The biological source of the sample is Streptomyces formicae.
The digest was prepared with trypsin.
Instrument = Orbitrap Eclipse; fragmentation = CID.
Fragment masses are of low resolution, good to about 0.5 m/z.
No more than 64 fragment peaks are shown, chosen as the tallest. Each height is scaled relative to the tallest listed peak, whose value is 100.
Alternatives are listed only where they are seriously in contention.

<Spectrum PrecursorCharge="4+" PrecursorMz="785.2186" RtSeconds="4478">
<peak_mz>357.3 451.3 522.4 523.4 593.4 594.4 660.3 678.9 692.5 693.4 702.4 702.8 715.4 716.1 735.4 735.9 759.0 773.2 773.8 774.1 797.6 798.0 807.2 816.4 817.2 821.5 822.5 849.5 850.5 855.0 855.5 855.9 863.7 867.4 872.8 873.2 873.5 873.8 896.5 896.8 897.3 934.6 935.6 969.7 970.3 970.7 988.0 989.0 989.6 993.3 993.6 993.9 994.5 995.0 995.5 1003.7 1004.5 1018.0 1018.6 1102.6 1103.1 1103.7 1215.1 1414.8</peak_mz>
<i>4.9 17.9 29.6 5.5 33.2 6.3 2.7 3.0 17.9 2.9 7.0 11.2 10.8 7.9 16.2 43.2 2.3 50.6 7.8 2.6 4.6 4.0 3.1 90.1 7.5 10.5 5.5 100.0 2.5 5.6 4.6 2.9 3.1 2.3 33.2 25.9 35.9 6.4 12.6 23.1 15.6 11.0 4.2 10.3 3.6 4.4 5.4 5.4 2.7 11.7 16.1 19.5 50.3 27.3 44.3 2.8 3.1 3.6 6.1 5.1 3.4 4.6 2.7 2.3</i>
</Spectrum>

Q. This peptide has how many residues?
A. 21 residues long.

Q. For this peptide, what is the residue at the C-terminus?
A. Lysine, symbol K.

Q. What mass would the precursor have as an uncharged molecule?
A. 3136.845 Da, found by subtracting 1.00728 from the m/z and multiplying the difference by 4.

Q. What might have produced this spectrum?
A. [+304.2071]-FTRPVVVPNDDK[+304.2071]GAVIEVAAK[+304.2071] (very high)

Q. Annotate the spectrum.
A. 451.3 is y1, 522.4 is y2, 523.4 is y2 M+1, 593.4 is y3, 594.4 is y3 M+1, 692.5 is y4, 693.4 is y4 M+1, 702.8 is b14^3, 715.4 is b10^2, 735.9 is b15^3, 773.2 is b11^2 or b16^3, 797.6 is y10^2, 816.4 is b17^3, 821.5 is y5, 822.5 is y5 M+1, 849.5 is b18^3, 855.0 is y11^2, 872.8 is b19^3, 896.5 is y20^3 or b20^3, 934.6 is y6, 935.6 is y6 M+1, 969.7 is y13^2, 1102.6 is b15^2, 1103.7 is b7

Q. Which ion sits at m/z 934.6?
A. The ion y6 gives the peak at m/z 934.6; it corresponds to the last 6 residues (IEVAAK), charge 1+.

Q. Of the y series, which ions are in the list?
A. y1, y2, y3, y4, y5, y6, y10, y11 and y13.

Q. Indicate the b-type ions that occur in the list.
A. b7, b10, b14, b15, b17, b18 and b19.

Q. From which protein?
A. MaoC family protein (KY5_4770, A0A291QDZ2), residues 88 to 108.